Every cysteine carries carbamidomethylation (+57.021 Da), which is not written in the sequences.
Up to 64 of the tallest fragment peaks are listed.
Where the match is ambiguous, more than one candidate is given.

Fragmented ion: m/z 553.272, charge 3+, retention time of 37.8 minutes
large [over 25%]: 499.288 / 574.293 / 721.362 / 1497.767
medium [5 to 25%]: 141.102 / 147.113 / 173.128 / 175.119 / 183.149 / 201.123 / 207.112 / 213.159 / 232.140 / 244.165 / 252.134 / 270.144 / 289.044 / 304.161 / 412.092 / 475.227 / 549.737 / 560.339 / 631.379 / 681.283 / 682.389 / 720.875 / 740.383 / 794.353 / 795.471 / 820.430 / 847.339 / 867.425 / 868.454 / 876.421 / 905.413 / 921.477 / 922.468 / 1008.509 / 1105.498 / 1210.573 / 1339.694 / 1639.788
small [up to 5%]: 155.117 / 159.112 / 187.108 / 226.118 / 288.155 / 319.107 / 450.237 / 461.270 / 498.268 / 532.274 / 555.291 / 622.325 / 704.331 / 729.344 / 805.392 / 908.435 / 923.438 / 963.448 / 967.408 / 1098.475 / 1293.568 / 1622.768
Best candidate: CGTYRPEYAVNSIK
Estimated confidence: 99%
Matched intensity: 20%
Bonds covered: 7 of 13
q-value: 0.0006
Protein match: Neprilysin (MME, P08473)
Residues: 695-708
Protein's organism: Homo sapiens
Observed mass: 1656.794 Da
Fragment annotation:
147.113	y1
319.107	b3
461.270	y4
549.737	b9^2
560.339	y5
631.379	y6
720.875	y12^2
740.383	y13-18^2
847.339	b7-17
1098.475	b9
1293.568	b11-18
1339.694	y11
1497.767	y13

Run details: Taxon: Homo sapiens. Experimental condition: material: kidney allograft glomeruli (laser-microdissected, FFPE). Peptides were produced with trypsin as the protease. Data acquired on Q Exactive.